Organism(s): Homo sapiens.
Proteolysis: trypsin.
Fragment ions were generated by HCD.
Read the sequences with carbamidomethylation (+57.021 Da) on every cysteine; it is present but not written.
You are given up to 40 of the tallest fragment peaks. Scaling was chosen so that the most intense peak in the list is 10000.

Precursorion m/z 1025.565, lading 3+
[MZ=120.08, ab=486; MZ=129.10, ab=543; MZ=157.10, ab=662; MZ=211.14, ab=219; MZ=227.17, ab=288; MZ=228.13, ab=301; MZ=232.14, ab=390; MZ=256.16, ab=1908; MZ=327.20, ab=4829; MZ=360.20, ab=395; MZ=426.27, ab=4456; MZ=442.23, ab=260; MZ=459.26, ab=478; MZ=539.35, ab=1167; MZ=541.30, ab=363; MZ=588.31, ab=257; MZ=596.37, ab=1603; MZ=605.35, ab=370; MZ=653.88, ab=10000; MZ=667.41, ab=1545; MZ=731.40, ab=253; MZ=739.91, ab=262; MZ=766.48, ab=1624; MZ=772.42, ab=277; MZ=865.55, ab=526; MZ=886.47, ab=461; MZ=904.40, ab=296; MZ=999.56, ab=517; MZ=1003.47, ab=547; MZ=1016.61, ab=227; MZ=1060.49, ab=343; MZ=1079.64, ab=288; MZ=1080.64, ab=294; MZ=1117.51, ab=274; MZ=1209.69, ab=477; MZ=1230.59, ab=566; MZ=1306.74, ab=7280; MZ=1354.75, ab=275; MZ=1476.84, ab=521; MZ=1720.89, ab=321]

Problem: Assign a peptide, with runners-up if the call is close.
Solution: (carb)-IVAVIGAVVDVQFDEGLPPILNALEVQGR
Chance of being right: 99%

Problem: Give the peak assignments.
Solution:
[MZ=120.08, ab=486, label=imm(F); MZ=129.10, ab=543, label=a1; MZ=157.10, ab=662, label=b1; MZ=211.14, ab=219, label=int(LP); MZ=227.17, ab=288, label=int(IL); MZ=228.13, ab=301, label=int(VQ); MZ=232.14, ab=390, label=y2; MZ=256.16, ab=1908, label=b2; MZ=327.20, ab=4829, label=b3; MZ=360.20, ab=395, label=y3; MZ=426.27, ab=4456, label=b4; MZ=442.23, ab=260, label=int(VDVQ); MZ=459.26, ab=478, label=y4; MZ=539.35, ab=1167, label=b5; MZ=541.30, ab=363, label=?; MZ=588.31, ab=257, label=y5; MZ=596.37, ab=1603, label=b6; MZ=605.35, ab=370, label=y11^2; MZ=653.88, ab=10000, label=y12^2; MZ=667.41, ab=1545, label=b7; MZ=731.40, ab=253, label=?; MZ=739.91, ab=262, label=?; MZ=766.48, ab=1624, label=b8; MZ=772.42, ab=277, label=y7; MZ=865.55, ab=526, label=b9; MZ=886.47, ab=461, label=y8; MZ=904.40, ab=296, label=?; MZ=999.56, ab=517, label=y9; MZ=1003.47, ab=547, label=?; MZ=1016.61, ab=227, label=?; MZ=1060.49, ab=343, label=?; MZ=1079.64, ab=288, label=b11; MZ=1080.64, ab=294, label=b11 iso1; MZ=1117.51, ab=274, label=?; MZ=1209.69, ab=477, label=y11; MZ=1230.59, ab=566, label=?; MZ=1306.74, ab=7280, label=y12; MZ=1354.75, ab=275, label=?; MZ=1476.84, ab=521, label=y14; MZ=1720.89, ab=321, label=?]

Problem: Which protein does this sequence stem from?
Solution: ATP synthase F(1) complex subunit beta, mitochondrial (ATP5F1B, P06576), residues 63 to 91.